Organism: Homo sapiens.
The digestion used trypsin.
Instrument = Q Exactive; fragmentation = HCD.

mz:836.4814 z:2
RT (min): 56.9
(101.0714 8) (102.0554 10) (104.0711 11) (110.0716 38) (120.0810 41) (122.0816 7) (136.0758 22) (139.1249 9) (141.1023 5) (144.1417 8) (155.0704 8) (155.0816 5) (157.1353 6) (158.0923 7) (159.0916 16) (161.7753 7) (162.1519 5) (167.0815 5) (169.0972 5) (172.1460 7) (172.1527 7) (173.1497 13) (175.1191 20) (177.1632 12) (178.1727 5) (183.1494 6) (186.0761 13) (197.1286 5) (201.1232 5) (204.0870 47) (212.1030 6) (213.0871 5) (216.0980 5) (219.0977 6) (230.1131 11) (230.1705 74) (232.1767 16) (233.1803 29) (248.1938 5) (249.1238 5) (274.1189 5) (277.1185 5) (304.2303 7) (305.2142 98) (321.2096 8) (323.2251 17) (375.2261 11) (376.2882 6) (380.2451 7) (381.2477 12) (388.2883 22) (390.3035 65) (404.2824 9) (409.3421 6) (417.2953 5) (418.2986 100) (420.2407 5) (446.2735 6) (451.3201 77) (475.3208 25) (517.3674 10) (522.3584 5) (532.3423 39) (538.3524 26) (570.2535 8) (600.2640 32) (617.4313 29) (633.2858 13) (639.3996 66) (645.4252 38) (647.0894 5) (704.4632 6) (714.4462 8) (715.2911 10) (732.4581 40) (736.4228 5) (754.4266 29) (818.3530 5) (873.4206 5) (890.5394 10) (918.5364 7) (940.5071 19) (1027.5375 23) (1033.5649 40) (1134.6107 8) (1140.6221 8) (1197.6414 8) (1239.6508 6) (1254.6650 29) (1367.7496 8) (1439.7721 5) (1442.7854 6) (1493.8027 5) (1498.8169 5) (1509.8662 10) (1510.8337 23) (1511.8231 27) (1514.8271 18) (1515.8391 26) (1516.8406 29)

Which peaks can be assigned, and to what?
451.3201 (y1 +K(+304.21)), 538.3524 (y2 +S), 639.3996 (y3 +T), 754.4266 (y4 +D), 940.5071 (y5 +W), 1027.5375 (y6 +S), 1140.6221 (y7 +L), 1197.6414 (y8 +G), 1254.6650 (y9 +G), 418.2986 (b1 +(+304.21)-I), 475.3208 (b2 +G), 532.3423 (b3 +G), 645.4252 (b4 +L), 732.4581 (b5 +S), 918.5364 (b6 +W), 1033.5649 (b7 +D), 1134.6107 (b8 +T), 736.4228 (y4-H2O), 714.4462 (b5-H2O), 390.3035 (a1), 617.4313 (a4), 704.4632 (a5), 890.5394 (a6), 159.0916 (imm(W)), 305.2142 (tag ion)

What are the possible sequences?
1. (+304.21)-IGGLSWDTSK(+304.21)	confident, 99%

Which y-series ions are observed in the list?
y1, y2, y3, y4, y5, y6, y7, y8 and y9.

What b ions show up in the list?
b1, b2, b3, b4, b5, b6, b7 and b8.